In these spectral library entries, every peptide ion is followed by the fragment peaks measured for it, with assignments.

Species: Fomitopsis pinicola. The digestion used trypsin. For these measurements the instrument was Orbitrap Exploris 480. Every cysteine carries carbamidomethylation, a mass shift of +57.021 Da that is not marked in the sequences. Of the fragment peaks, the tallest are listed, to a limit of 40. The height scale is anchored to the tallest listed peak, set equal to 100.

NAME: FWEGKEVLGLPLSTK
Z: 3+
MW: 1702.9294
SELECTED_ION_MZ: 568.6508
1. 120.081:82 (Imm-F)
2. 129.102:50 (y1-H2O+)
3. 130.087:9 (y1-NH3+)
4. 136.075:9
5. 142.123:11
6. 143.118:33
7. 147.113:16 (y1+)
8. 159.092:15 (y3-H2O++)
9. 171.114:18
10. 173.129:9
11. 175.087:40
12. 187.145:12
13. 201.123:8
14. 215.139:15
15. 226.532:67
16. 226.564:100
17. 273.170:11 (y5++)
18. 306.162:18 (a2+)
19. 334.153:10 (b2+)
20. 335.194:17 (y3+)
21. 431.791:7
22. 501.086:9
23. 545.331:51 (y5+)
24. 613.906:8
25. 675.326:8
26. 715.436:26 (y7+)
27. 828.522:16 (y8+)
28. 877.473:9
29. 927.584:9 (y9+)
30. 964.475:19
31. 1077.735:8
32. 1609.829:9
Estimated probability: 0.99